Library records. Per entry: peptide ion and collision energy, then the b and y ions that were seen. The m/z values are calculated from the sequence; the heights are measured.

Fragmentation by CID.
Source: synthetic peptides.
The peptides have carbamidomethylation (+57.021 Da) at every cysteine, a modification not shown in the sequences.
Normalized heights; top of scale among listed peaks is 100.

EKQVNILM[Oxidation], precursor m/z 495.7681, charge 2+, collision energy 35
166.053, 68 "y1"
258.145, 5 "b2"
279.137, 100 "y2"
386.203, 8 "b3"
392.221, 51 "y3"
413.245, 37 "b7++"
431.247, 7 "y7++"
485.272, 34 "b4"
506.264, 69 "y4"
599.315, 19 "b5"
605.333, 15 "y5"
712.399, 31 "b6"
733.391, 22 "y6"
825.483, 54 "b7"

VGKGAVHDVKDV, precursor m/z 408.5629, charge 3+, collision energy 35
157.097, 2 "b2"
233.113, 4 "y2"
285.192, 2 "b3"
288.155, 4 "y5++"
325.193, 14 "b7++"
342.214, 1 "b4"
356.685, 34 "y6++"
361.208, 7 "y3"
382.706, 18 "b8++"
413.251, 2 "b5"
432.240, 4 "b9++"
441.738, 2 "y8++"
460.277, 9 "y4"
470.248, 30 "y9++"
496.288, 18 "b10++"
512.319, 9 "b6"
534.296, 17 "y10++"
553.801, 23 "b11++"
562.807, 100 "y11++"
575.304, 18 "y5"
712.362, 3 "y6"
764.405, 5 "b8"
863.473, 4 "b9"
939.489, 1 "y9"

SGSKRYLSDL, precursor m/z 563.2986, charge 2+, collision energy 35
247.129, 3 "y2"
334.161, 2 "y3"
383.708, 2 "y6++"
396.722, 6 "b7++"
440.238, 9 "b8++"
447.245, 2 "y4"
491.272, 7 "y8++"
497.751, 100 "b9++"
516.289, 5 "b5"
519.783, 4 "y9++"
679.352, 2 "b6"
766.409, 5 "y6"
792.436, 12 "b7"
879.468, 2 "b8"
994.495, 2 "b9"